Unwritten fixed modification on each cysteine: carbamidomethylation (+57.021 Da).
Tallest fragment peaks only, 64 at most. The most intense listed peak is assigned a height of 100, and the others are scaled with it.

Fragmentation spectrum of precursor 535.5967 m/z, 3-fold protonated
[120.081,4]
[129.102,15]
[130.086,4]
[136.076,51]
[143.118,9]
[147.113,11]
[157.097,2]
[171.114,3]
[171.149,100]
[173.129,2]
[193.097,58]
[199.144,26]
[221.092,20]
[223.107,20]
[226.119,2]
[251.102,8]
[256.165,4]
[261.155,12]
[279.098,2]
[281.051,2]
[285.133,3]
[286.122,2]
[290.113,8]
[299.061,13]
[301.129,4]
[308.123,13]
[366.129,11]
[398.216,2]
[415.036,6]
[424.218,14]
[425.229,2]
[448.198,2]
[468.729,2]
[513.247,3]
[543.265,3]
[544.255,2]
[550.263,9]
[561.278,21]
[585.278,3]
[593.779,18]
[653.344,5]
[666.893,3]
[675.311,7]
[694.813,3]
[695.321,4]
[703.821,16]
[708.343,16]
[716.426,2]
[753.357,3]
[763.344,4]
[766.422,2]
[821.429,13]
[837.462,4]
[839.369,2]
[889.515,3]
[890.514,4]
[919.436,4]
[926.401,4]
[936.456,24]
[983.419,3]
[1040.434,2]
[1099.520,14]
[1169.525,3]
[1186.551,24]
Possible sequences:
- VVGYSYDLFHYNK | high, 99%
Mods: none | Elemental formula: C77H105N17O21 | Monoisotopic mass: 1603.7671 Da | Share of listed intensity explained: 87% | Cleavages seen: 12 of 12 | Protein: Uncharacterized protein (NEZAVI_LOCUS13872, A0A9P0MW20) | Neutral mass: 1603.768 Da | Order not shown by the fragments: none
Fragment matches: 120.08: immonium F, 129.10: y1-H2O, 130.09: y1-NH3, 136.08: immonium Y, 147.11: y1, 157.10: internal-VG, 171.15: a2, 193.10: internal-GY-CO, 199.14: b2, 221.09: internal-GY, 223.11: internal-YS-CO, 251.10: internal-YS, 256.17: b3, 261.16: y2, 279.10: internal-YD, 285.13: internal-FH, 290.11: internal-GYS-H2O, 301.13: internal-HY, 308.12: internal-GYS, 366.13: internal-SYD, 398.22: internal-LFH, 424.22: y3, 448.20: internal-FHY, 468.73: y7(2+), 513.25: internal-DLFH, 543.27: y4-H2O, 544.26: y4-NH3, 550.26: y8(2+), 561.28: y4, 593.78: y9(2+), 675.31: y10(2+), 694.81: y11-H2O(2+), 695.32: y11-H2O(2+) M+1, 703.82: y11(2+), 708.34: y5, 753.36: y12(2+), 821.43: y6, 919.44: y7-NH3, 936.46: y7, 1099.52: y8, 1169.53: y9-NH3, 1186.55: y9

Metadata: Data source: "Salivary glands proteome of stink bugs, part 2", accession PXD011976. Origin (species): Nezara viridula. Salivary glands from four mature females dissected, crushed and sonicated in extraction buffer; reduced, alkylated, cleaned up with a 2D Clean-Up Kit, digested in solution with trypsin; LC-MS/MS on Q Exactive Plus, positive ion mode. Conditions of this sample: material: salivary glands; sex and stage: mature female; extract: soluble protein extract, trypsin digest. The protease here was trypsin. Data were collected on Q Exactive Plus.